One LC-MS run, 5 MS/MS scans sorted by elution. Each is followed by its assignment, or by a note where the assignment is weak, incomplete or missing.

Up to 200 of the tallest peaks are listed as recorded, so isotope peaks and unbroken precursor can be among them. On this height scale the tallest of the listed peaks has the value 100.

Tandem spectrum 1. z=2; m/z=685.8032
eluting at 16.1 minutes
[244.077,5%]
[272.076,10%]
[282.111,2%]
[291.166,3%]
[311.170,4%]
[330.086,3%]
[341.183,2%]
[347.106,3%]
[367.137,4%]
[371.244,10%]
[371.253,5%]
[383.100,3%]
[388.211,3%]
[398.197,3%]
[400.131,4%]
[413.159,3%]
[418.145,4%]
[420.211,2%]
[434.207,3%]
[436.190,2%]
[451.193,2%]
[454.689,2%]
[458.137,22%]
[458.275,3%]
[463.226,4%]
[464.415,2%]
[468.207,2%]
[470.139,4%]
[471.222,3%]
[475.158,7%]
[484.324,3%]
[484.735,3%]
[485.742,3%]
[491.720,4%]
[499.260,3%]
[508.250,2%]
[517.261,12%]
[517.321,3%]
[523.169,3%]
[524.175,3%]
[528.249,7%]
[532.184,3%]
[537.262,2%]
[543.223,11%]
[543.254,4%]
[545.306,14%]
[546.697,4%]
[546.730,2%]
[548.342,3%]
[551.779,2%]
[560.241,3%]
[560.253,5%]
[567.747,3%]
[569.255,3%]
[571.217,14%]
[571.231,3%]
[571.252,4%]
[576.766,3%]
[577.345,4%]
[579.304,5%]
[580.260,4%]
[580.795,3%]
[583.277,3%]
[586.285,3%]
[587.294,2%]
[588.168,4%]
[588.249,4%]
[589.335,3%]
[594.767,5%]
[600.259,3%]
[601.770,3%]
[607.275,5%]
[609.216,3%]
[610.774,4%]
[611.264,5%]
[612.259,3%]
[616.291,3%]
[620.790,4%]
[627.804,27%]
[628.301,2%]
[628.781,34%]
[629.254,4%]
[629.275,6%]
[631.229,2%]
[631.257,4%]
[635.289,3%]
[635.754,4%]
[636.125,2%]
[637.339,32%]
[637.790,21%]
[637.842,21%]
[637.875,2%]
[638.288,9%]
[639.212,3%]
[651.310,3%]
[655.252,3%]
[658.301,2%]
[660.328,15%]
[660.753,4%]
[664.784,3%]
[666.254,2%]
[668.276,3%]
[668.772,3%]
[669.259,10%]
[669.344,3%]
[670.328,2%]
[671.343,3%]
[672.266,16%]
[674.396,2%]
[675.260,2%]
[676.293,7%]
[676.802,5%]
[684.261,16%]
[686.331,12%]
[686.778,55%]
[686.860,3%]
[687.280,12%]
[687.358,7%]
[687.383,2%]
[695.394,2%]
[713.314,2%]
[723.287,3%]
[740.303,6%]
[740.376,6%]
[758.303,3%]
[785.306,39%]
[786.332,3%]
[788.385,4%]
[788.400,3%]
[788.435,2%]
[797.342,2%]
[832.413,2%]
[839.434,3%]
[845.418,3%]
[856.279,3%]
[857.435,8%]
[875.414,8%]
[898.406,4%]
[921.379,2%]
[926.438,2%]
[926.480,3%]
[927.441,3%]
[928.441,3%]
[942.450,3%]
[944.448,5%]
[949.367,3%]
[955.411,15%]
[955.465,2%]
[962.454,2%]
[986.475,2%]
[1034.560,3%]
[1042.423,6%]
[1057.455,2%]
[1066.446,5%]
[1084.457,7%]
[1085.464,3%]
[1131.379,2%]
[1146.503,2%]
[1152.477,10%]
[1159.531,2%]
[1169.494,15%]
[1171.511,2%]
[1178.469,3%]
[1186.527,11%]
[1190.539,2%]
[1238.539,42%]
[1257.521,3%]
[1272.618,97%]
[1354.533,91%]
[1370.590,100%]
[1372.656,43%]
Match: LSQS(ph)SQDSSPVR [0.85]; alternatively LSQSS(ph)QDSSPVR [0.05]
The site of the modification is ambiguous.
Modifications: phosphorylation on S4
Molecular formula: C51H88N17O25P
Precursor error: +3.2 ppm
Share of listed intensity explained: 15%
Peak labels (first sequence): b3-H2O at 311.170; y3 at 371.244; b4-H3PO4 at 398.197; y4 at 458.275; y5 at 545.306; y11-H3PO4++ at 580.260; y11++ at 629.254; y6 at 660.328; y7 at 788.385; y8 at 875.414; y9-H3PO4 at 944.448; y9 at 1042.423; y10-H2O at 1152.477; y11-H3PO4 at 1159.531; b11-H2O at 1178.469; y11 at 1257.521; p at 1370.590

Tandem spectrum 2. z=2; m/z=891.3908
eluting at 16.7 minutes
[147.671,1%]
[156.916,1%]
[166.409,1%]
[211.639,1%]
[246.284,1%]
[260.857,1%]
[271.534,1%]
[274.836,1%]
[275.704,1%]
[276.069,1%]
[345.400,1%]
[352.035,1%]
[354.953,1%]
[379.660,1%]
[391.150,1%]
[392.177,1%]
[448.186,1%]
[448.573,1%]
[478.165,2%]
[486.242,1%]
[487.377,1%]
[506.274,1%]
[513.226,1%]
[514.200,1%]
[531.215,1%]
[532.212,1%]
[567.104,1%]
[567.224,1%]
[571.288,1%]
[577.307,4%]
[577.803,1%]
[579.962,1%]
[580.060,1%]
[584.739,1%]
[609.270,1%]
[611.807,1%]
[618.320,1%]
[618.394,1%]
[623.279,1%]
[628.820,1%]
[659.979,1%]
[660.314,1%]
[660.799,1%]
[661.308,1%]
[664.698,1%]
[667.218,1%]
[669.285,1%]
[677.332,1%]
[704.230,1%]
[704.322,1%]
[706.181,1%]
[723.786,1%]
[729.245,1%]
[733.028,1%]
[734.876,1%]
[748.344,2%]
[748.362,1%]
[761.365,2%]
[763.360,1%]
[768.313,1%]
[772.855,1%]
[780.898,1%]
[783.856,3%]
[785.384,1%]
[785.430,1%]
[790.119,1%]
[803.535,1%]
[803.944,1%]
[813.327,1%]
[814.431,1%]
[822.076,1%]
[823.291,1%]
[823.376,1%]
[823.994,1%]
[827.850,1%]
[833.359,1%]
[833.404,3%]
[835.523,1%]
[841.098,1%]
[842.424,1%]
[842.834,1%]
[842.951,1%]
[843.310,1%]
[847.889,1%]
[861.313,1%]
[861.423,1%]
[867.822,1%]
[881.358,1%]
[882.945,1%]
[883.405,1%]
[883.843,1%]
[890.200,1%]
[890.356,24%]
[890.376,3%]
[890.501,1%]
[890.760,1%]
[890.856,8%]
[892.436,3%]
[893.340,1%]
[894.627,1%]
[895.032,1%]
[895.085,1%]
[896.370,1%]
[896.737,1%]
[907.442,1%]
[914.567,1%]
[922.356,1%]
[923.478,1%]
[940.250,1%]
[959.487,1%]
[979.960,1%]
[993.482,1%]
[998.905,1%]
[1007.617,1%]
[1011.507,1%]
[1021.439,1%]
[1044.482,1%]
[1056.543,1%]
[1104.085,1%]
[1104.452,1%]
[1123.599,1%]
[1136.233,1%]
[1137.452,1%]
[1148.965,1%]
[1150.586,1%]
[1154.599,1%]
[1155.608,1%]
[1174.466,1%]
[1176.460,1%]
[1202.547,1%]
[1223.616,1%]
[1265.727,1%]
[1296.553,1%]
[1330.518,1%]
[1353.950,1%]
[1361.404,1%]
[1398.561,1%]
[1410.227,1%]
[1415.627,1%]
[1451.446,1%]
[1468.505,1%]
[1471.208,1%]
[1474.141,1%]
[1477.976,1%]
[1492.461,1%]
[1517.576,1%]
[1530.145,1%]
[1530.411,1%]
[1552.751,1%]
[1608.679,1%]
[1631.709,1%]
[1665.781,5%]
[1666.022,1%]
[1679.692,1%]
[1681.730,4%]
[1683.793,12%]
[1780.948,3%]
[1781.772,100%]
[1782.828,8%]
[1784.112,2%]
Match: SEASSS(ph)PPVVTSSSHSR [0.80]
Peak labels: y4 at 486.242; b6-H3PO4 at 531.215; y11++ at 577.307; y11++ 13C at 577.803; y12-H3PO4++ at 611.807; y6 at 660.314; y12++ at 660.799; y13++ at 704.322; y7 at 761.365; b8 at 823.291; y8-H2O at 842.424; y16++ at 847.889; b9 at 922.356; y9 at 959.487; b10 at 1021.439; y10 at 1056.543; b11-H2O at 1104.452; b13 at 1296.553; p at 1781.772

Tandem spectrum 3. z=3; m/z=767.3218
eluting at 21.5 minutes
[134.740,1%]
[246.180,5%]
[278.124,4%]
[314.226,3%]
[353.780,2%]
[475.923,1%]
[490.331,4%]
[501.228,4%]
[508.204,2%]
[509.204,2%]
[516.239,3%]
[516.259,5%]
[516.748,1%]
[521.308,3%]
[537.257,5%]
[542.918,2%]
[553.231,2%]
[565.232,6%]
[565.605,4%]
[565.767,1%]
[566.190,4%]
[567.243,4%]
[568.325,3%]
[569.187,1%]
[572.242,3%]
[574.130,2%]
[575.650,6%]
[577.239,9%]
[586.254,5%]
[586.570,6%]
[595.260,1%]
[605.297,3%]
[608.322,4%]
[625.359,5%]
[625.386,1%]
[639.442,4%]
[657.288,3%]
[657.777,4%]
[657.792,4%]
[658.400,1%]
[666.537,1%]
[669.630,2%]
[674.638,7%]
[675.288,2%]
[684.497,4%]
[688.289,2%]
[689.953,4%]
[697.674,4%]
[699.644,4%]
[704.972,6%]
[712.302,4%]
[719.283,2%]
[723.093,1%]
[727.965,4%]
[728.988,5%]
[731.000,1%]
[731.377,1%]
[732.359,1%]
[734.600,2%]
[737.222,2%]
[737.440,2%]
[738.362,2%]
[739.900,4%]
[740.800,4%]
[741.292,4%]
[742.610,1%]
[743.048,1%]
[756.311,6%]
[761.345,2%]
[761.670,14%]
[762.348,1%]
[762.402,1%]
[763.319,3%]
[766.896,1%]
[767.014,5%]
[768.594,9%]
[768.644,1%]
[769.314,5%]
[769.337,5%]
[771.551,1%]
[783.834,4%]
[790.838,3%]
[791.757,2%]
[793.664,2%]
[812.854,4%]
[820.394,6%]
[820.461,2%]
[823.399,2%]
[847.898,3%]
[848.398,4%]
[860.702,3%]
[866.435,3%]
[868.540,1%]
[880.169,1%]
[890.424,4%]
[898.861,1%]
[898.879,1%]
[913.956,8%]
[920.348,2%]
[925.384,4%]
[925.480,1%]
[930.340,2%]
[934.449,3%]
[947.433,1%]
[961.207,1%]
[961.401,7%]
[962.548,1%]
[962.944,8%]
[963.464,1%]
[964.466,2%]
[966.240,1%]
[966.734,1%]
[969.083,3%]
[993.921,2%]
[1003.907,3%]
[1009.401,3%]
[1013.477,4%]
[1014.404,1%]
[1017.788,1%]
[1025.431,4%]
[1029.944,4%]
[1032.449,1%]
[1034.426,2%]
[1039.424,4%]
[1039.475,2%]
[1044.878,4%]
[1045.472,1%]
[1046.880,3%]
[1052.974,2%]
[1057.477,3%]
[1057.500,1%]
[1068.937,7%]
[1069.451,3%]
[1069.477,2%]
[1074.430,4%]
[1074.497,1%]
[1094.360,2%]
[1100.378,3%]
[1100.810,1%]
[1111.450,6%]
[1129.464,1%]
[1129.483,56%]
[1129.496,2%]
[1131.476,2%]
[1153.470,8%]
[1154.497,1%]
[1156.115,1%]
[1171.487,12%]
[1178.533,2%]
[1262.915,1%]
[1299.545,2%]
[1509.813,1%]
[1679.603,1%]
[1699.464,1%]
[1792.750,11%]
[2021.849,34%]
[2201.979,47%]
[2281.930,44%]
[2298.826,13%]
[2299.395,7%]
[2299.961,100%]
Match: YNTEGRVS(ph)PSPS(ph)QESLSSSK [0.85]
Modifications: phosphorylation on S8 and phosphorylation on S12
Molecular formula: C88H144N26O42P2
Precursor error: +1.3 ppm
Share of listed intensity explained: 36%
Peak labels: b4 at 508.204; y10-H3PO4++ at 516.259; b10-H3PO4++ at 537.257; b5 at 565.232; b10-H2O++ at 577.239; b10++ at 586.254; y6 at 608.322; y12++ at 657.288; y12++ 13C at 657.792; y13++ at 740.800; b7 at 820.394; y16-H3PO4++ at 847.898; y8-NH3 at 848.398; y9-H3PO4 at 934.449; y17++ at 961.401; y18-H3PO4++ at 962.944; y9-H2O at 1014.404; y19++ at 1068.937; y10-H2O at 1111.450; y10 at 1129.483; b10-H2O at 1153.470; b10 at 1171.487; y16 at 1792.750; p at 2299.961

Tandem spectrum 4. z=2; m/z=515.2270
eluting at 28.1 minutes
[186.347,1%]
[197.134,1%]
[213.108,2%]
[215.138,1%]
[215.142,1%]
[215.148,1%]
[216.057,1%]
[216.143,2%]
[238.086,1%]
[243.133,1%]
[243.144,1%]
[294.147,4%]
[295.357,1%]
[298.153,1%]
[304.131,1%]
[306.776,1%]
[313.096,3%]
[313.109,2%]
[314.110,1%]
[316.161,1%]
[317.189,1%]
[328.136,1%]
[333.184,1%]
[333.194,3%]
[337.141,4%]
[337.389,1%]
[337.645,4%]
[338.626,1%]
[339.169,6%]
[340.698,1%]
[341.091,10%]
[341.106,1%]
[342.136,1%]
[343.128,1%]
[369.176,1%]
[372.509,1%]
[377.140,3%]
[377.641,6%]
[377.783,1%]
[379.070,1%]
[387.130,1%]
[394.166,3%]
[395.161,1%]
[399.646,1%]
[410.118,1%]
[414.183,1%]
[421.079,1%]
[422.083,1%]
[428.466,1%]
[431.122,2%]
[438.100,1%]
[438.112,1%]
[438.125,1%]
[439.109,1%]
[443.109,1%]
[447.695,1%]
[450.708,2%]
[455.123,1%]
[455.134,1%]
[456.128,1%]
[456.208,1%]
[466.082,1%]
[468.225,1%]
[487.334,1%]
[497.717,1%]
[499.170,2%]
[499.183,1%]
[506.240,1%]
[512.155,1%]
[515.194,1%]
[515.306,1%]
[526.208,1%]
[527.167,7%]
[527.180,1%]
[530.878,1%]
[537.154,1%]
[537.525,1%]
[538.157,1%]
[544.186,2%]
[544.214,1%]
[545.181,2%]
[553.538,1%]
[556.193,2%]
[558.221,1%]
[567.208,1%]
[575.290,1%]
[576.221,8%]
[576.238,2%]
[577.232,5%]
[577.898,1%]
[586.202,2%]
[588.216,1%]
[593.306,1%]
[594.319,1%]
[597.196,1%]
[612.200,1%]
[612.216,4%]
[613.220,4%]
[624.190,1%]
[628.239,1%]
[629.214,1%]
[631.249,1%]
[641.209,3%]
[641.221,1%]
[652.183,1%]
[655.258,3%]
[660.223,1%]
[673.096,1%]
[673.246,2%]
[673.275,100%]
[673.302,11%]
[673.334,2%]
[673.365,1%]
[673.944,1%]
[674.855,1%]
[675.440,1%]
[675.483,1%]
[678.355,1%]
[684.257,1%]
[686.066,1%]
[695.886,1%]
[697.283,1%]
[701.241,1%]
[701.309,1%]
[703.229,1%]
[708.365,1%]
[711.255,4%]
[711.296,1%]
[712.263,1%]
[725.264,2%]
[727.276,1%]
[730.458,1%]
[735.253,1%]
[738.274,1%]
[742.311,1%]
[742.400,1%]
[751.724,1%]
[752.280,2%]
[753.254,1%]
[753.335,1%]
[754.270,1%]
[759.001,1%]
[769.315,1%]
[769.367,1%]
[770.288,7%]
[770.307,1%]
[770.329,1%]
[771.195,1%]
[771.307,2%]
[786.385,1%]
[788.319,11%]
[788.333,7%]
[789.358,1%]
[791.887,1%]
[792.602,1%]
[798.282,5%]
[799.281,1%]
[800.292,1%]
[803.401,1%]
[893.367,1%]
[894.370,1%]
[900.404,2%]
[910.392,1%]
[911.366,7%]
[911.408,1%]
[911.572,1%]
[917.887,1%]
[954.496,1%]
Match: ELNPY(ph)WK [0.99]
Modifications: phosphorylation on Y5
Molecular formula: C46H65N10O15P
Precursor error: +2.5 ppm
Share of listed intensity explained: 45%
Peak labels: a2 at 215.138; b2 at 243.133; int. PY(ph)-CO at 313.096; y2-NH3 at 316.161; y2 at 333.194; y4++ at 337.141; b3-H2O at 339.169; int. PY(ph) at 341.091; y5++ at 394.166; y6++ at 450.708; int. NPY(ph) at 455.134; int. PY(ph)W at 527.167; y3 at 576.221; int. NPY(ph)W at 641.209; y4 at 673.275; y5-NH3 at 770.288; y6 at 900.404

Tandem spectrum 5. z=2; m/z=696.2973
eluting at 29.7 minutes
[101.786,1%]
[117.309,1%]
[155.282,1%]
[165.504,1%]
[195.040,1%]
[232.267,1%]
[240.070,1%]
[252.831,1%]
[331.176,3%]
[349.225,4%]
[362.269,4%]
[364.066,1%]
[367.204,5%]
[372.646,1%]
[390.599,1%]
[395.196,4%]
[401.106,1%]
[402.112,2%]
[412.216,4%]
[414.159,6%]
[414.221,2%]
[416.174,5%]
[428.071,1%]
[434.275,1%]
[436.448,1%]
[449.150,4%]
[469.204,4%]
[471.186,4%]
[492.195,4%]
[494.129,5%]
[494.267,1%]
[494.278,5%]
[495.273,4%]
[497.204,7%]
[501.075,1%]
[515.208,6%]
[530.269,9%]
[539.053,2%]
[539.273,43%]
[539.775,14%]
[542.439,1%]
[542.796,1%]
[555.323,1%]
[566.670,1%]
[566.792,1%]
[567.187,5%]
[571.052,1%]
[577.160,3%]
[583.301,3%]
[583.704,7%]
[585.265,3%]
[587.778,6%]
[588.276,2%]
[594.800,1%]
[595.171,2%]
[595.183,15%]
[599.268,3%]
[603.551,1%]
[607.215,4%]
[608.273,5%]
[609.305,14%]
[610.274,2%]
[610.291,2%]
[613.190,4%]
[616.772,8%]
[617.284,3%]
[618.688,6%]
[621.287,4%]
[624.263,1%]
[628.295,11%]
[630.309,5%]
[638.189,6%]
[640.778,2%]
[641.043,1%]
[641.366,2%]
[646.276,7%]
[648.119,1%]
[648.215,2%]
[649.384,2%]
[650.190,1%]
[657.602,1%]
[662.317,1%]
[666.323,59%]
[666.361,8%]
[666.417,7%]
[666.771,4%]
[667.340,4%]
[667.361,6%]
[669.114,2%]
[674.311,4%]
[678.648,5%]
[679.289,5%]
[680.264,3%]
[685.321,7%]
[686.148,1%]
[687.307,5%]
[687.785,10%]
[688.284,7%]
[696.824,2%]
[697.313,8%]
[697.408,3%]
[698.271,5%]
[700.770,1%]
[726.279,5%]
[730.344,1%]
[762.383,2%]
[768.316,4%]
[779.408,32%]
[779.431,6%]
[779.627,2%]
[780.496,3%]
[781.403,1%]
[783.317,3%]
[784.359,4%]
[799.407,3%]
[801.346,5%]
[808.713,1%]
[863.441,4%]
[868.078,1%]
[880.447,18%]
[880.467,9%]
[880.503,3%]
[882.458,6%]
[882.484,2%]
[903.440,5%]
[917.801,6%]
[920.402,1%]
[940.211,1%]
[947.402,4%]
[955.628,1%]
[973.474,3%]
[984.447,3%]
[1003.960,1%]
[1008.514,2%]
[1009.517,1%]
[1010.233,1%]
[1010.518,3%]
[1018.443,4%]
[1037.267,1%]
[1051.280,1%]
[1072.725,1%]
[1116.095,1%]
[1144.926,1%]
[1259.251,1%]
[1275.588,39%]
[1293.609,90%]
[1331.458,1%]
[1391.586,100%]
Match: TDS(ph)QTIGDFATR [0.80]; alternatively T(ph)DSQTIGDFATR [0.15]
The site of the modification is ambiguous.
Peak labels (first sequence): b4-H3PO4 at 414.159; b4-H2O at 494.129; y4 at 494.278; b5-H3PO4 at 515.208; y10-H3PO4++ at 539.273; y10-H3PO4++ 13C at 539.775; b5-H2O at 595.171; y5 at 609.305; b5 at 613.190; b6-H3PO4 at 628.295; y6 at 666.323; b7-H3PO4 at 685.321; p-H2O++ at 687.307; p-NH3++ at 687.785; p-NH3++ 13C at 688.284; b6 at 726.279; y7-NH3 at 762.383; y7 at 779.408; y8-NH3 at 863.441; y8 at 880.447; b9-H3PO4 at 947.402; y9 at 1008.514; y9 13C at 1009.517; b10-H3PO4 at 1018.443; p at 1391.586

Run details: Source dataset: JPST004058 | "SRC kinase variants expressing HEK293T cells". The material is from Homo sapiens. Sample conditions: strain: HEK293T; material: cell lysate; extract: TiO2 phosphopeptide enrichment. Proteins were cut into peptides with trypsin.